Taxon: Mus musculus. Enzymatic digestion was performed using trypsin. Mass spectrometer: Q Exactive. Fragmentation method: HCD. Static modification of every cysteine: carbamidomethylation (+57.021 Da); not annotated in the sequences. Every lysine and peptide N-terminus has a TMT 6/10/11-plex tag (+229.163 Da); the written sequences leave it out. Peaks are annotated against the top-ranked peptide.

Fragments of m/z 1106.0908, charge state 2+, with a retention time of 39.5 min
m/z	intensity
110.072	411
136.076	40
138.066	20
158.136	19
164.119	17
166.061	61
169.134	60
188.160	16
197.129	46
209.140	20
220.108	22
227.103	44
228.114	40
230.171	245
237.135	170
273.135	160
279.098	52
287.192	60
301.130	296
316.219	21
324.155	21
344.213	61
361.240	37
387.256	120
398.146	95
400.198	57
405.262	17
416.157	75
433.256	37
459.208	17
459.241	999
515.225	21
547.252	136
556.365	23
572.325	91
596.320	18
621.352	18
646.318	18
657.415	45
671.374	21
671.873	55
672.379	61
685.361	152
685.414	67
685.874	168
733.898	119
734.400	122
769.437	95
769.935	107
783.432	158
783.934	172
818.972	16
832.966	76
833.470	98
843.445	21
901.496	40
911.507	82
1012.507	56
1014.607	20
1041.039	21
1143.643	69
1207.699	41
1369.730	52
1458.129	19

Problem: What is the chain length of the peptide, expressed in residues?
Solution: Its length is 16 residues.

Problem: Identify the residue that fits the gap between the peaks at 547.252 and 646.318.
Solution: The gap is 99.066, which matches valine (V), residue mass 99.068.

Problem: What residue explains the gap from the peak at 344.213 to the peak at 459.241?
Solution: Difference 115.028, in line with aspartate (D) (residue mass 115.027).

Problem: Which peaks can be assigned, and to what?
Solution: 547.25 [y(4)], 646.32 [y(5)], 287.19 [b(1)], 344.21 [b(2)], 459.24 [b(3)], 1014.61 [b(6)], 1143.64 [b(7)], 1369.73 [b(9)], 733.90 [b(10)²⁺], 783.43 [b(11)²⁺], 832.97 [b(12)²⁺], 901.50 [b(13)²⁺], 316.22 [a(2)], 169.13 [internal-PV-CO], 197.13 [internal-PV], 209.14 [internal-VH-CO], 227.10 [internal-EP], 237.14 [internal-VH], 273.14 [internal-HY-CO], 279.10 [internal-YD], 301.13 [internal-HY], 324.16 [internal-PEP], 400.20 [internal-VHY], 416.16 [internal-HYD], 433.26 [internal-PVVH], 515.23 [internal-VHYD], 556.37 [internal-PTK], 596.32 [internal-PVVHY], 911.51 [internal-PTKEPE], 110.07 [imm H], 136.08 [imm Y], 230.17 [intact tag], 734.40 [b(10)²⁺ 13C], 783.93 [b(11)²⁺ 13C], 833.47 [b(12)²⁺ 13C]

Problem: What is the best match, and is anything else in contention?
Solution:
* GGDPTKEPEPVVHYDI (0.99)

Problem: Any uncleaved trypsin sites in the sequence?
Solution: missed=1; after K6.

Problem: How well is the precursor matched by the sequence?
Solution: Calculated m/z: 1106.0885; error: +2.1 ppm.